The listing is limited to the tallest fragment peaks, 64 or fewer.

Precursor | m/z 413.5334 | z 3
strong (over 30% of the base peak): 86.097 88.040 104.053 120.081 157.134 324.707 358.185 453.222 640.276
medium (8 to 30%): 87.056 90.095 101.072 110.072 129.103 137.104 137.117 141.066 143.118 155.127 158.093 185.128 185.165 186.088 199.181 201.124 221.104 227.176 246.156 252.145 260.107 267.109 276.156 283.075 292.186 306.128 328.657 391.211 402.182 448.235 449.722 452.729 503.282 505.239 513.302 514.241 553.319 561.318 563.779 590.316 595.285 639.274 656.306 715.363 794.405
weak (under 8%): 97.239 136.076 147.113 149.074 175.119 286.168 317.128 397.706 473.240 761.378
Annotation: 155.127 = y1 +K[Label:13C(6)15N(2)] | 292.186 = y2 +H | 503.282 = y4 +PN | 252.145 = y4++ | 590.316 = y5 +S | 794.405 = y7 +GF | 397.706 = y7++ | 186.088 = b2 +NA | 317.128 = b3 +M | 137.117 = y1-H2O | 452.729 = y8-H2O++ | 453.222 = y8-NH3++ | 87.056 = a1 | 158.093 = a2 | 101.072 = Imm-Q | 104.053 = Imm-M | 110.072 = Imm-H | 120.081 = Imm-F
ID: NAMQGFSPNHK[Label:13C(6)15N(2)]
Est. probability: 0.99
Mods: a heavy SILAC label on K11
Chemical formula: C46[13C]6H79N15[15N]2O16S
Theoretical neutral mass: 1237.5753 Da
Intensity explained: 34%
Bond coverage: 7 of 10
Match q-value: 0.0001
Stretches of unproven order: N1-A2, G5-F6, P8-N9

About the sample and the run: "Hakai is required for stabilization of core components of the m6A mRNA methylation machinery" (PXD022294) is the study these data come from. The sample material stems from Drosophila melanogaster. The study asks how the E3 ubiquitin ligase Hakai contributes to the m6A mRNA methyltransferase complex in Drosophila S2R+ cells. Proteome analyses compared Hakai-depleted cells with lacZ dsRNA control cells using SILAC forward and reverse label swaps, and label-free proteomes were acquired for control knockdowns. Sample conditions: strain: S2R+; material: cells; silac mix: Hakai knockdown (heavy) vs lacZ control knockdown (light), forward. Proteins were cut into peptides with trypsin. The measurements used Q Exactive Plus as the mass spectrometer and HCD for fragmentation.